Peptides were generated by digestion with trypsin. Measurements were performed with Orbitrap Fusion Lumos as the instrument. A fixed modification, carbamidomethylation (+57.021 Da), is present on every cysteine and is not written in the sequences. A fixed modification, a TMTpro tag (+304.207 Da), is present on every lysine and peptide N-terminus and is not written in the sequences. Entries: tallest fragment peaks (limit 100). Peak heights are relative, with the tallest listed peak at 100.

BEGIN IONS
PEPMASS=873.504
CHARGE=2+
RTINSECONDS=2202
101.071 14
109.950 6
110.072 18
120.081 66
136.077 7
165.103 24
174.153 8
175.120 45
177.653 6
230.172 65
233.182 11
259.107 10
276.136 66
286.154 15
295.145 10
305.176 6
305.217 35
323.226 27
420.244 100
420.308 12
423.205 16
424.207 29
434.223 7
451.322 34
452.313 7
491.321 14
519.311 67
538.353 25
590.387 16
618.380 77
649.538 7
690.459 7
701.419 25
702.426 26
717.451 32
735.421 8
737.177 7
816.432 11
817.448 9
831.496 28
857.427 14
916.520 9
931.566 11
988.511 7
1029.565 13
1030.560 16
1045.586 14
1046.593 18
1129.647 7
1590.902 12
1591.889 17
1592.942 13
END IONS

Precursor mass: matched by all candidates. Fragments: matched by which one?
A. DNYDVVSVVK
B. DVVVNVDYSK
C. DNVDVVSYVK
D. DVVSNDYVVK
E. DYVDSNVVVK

B, peptide DVVVNVDYSK.

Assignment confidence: 0.99
Identified fragments:
imm. Y	136.077
tag ion	305.217
b1	420.244
y1	451.322
a2	491.321
b2	519.311
y2	538.353
a3	590.387
b3	618.380
y3	701.419
b4	717.451
b5	831.496
y6	1029.565
y6 13C	1030.560
b7	1045.586
b7 13C	1046.593